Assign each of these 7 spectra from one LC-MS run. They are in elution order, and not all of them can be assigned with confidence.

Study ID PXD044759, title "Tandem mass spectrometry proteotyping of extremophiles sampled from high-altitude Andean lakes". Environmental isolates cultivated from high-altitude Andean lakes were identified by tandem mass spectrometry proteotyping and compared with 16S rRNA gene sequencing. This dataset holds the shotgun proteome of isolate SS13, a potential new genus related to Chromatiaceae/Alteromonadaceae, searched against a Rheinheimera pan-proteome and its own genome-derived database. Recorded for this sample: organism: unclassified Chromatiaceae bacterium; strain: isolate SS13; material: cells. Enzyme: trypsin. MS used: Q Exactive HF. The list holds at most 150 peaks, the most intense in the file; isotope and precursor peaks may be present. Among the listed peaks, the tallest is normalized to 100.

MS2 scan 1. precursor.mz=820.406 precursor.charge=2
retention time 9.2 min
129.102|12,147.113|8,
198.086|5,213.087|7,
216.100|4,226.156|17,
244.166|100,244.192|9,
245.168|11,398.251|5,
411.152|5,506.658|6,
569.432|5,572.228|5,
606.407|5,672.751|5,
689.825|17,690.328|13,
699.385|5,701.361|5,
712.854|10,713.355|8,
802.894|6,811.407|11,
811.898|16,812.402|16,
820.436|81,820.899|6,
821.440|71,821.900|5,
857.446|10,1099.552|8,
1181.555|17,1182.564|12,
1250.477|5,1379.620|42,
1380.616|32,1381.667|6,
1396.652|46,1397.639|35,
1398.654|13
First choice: QSPDINQGVDRADPK
Assignment confidence: 0.90
Bond coverage: 6 of 14
Peak assignments: 147.11 y1 | 244.17 y2 | 701.36 y6 | 857.45 y8 | 1099.55 y10 | 712.85 y13²⁺ | 216.10 b2 | 1396.65 b13 | 129.10 y1-H2O | 226.16 y2-H2O | 198.09 b2-H2O | 411.15 b4-NH3 | 1379.62 b13-NH3 | 689.83 b13-H2O²⁺ | 811.41 parent-H2O²⁺ | 811.90 parent-NH3²⁺ | 213.09 internal PD | 245.17 y2 M+1 | 690.33 b13-H2O²⁺ M+1 | 713.36 y13²⁺ M+1 | 812.40 parent-NH3²⁺ M+1 | 1380.62 b13-NH3 M+1

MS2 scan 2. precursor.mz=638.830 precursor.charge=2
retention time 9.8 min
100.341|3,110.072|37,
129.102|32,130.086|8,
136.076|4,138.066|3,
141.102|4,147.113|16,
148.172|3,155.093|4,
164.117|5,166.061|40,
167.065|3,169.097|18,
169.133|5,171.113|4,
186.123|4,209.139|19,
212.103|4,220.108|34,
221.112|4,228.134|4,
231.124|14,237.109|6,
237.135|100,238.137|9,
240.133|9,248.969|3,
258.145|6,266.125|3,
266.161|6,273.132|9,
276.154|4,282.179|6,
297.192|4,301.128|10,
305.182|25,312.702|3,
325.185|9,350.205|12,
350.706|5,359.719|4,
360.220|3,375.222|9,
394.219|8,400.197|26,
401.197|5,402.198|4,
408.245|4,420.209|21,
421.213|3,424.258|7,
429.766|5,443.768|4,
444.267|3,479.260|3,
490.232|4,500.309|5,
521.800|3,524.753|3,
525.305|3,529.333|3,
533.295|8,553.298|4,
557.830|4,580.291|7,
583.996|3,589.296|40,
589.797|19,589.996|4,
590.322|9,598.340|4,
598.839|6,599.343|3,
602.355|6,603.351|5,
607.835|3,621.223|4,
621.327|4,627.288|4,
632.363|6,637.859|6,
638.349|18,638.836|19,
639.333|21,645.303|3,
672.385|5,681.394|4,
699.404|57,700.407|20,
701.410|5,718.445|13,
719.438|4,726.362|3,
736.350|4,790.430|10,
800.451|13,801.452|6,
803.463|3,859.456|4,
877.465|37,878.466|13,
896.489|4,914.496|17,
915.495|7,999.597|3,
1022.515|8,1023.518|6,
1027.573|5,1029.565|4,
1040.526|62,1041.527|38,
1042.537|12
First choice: none found
Part of the spectrum fits: KHQKPVPALNTPGGIVEK, 3+, precursor 638.37. Ions: 147.11 y1 | 266.16 b2 | 276.15 y2 | 375.22 y3 | 394.22 b3 | 602.36 y6 | 699.40 y7 | 800.45 y8 | 914.50 y9 | 1027.57 y10

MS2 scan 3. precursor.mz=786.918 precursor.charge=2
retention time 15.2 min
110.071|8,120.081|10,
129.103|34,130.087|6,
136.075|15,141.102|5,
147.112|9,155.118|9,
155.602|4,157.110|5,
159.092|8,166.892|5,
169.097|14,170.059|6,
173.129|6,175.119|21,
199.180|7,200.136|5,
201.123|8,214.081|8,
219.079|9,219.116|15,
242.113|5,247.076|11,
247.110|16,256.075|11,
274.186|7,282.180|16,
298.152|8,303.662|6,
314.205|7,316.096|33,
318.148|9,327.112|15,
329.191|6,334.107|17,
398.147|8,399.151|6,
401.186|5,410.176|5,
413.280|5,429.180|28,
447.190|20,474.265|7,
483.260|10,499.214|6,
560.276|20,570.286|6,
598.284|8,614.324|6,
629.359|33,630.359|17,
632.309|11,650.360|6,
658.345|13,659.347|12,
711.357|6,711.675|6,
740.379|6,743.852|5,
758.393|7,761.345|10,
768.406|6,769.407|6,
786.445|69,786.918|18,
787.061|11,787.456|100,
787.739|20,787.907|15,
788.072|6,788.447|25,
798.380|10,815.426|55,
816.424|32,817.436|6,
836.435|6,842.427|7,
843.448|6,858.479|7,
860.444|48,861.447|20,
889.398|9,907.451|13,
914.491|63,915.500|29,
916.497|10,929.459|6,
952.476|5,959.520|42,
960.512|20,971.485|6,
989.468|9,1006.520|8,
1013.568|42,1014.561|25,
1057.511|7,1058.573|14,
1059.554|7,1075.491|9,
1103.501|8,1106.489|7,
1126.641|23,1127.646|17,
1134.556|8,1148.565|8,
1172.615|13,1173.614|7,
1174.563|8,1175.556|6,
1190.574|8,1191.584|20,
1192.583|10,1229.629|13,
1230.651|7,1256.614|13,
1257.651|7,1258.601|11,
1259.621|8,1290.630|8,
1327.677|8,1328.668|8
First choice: no peptide assigned

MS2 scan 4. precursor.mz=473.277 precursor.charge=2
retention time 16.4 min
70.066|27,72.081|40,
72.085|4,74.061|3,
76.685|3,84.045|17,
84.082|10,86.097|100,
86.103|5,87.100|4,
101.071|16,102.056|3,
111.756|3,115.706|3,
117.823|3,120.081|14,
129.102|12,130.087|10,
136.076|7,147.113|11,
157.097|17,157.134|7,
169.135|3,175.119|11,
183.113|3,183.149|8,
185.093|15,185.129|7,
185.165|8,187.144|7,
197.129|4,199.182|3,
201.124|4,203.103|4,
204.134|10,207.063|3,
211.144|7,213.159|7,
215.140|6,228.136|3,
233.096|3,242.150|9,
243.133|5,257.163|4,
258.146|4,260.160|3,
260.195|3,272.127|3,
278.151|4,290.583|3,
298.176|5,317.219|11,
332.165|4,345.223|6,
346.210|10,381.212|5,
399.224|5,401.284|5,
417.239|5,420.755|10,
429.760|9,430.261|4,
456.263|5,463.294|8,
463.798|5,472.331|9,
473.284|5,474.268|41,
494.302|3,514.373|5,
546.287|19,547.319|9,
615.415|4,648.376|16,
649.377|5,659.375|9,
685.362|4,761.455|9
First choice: SPLTMVLGK
Assignment confidence: 0.85
Bond coverage: 7 of 8
Peak assignments: 147.11 y1 | 204.13 y2 | 317.22 y3 | 648.38 y6 | 761.46 y7 | 429.76 y8²⁺ | 185.09 b2 | 298.18 b3 | 399.22 b4 | 129.10 y1-H2O | 130.09 y1-NH3 | 420.76 y8-H2O²⁺ | 381.21 b4-H2O | 157.10 a2 | 183.15 internal PL-CO | 185.17 internal VL-CO | 187.14 internal LT-CO | 197.13 internal LT-H2O | 211.14 internal PL | 213.16 internal VL | 215.14 internal LT | 233.10 internal TM | 332.17 internal TMV | 70.07 imm. P | 72.08 imm. V | 74.06 imm. T | 84.08 imm. K-NH3 | 86.10 imm. L/I | 87.10 imm. L/I M+1 | 430.26 y8²⁺ M+1 | 649.38 y6 M+1

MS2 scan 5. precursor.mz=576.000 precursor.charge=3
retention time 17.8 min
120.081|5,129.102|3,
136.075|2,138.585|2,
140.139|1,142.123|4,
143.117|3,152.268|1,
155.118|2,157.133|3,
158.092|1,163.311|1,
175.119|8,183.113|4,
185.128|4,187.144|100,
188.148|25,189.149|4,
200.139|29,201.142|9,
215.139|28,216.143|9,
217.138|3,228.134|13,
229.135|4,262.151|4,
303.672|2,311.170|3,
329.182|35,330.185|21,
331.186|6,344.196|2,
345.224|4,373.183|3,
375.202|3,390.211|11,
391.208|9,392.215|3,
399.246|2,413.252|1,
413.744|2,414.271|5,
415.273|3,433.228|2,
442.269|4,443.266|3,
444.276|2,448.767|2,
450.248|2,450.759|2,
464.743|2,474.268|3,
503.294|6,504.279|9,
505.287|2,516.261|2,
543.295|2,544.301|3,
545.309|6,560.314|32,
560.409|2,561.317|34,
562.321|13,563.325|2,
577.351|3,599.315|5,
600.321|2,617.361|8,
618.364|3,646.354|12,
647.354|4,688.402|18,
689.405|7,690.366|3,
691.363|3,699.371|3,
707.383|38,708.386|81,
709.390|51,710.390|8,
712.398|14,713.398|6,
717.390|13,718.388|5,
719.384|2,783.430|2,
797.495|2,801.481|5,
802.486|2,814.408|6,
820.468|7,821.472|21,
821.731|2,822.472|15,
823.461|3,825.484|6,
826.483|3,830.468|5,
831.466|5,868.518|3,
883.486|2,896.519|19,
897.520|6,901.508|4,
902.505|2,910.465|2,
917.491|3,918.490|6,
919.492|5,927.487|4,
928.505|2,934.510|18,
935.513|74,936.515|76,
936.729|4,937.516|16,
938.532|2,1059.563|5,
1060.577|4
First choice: AREIELIAIATAEGIR
Assignment confidence: 0.90
Bond coverage: 10 of 15
Peak assignments: 175.12 y1 | 345.22 y3 | 474.27 y4 | 545.31 y5 | 646.35 y6 | 717.39 y7 | 830.47 y8 | 901.51 y9 | 599.32 b5 | 712.40 b6 | 825.48 b7 | 413.25 b7²⁺ | 896.52 b8 | 448.77 b8²⁺ | 158.09 y1-NH3 | 699.37 y7-H2O | 600.32 b5 M+1 | 647.35 y6 M+1 | 713.40 b6 M+1 | 718.39 y7 M+1 | 826.48 b7 M+1 | 831.47 y8 M+1 | 897.52 b8 M+1 | 902.51 y9 M+1

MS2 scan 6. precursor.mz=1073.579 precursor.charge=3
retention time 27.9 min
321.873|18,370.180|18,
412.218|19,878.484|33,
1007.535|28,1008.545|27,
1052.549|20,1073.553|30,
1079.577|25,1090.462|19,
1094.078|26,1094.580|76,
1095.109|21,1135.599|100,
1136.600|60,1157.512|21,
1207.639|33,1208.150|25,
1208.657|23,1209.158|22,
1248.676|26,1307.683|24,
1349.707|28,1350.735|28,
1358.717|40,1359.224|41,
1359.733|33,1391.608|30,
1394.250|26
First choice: no peptide assigned

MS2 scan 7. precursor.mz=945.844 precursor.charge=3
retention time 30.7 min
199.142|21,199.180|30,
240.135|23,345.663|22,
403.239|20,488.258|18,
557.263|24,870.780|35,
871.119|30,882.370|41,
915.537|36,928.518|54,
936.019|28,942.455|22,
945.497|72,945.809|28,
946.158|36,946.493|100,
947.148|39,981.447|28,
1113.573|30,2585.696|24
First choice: no confident match